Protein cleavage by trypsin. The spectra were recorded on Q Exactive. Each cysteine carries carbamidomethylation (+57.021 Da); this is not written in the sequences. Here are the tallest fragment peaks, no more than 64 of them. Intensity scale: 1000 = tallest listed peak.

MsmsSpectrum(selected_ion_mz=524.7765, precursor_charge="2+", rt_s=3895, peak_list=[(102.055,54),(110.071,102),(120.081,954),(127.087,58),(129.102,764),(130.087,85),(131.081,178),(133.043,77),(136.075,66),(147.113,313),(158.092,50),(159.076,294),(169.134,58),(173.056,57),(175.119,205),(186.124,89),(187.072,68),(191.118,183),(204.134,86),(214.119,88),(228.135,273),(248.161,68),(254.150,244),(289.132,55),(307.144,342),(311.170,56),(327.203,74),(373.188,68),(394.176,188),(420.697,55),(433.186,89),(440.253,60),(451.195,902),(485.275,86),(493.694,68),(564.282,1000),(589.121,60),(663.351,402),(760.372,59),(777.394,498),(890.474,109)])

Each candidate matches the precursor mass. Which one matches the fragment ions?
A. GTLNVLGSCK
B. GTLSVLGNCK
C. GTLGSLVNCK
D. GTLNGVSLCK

The peptide is GTLNVLGSCK (A).

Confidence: confident, 99%
Fragment matches: y5 = 564.282, y4 = 451.195, y1-H2O = 129.102, y7 = 777.394, y6 = 663.351, y2 = 307.144, y1 = 147.113, b2 = 159.076, int(LN) = 228.135, b3-H2O = 254.150, y3 = 394.176, a2 = 131.081, y8 = 890.474, y4-H2O = 433.186, int(NV-CO) = 186.124, int(NV) = 214.119, b5 = 485.275, y1-NH3 = 130.087, C(cam) immonium = 133.043, int(LNV) = 327.203, y7-NH3 = 760.372, y2-H2O = 289.132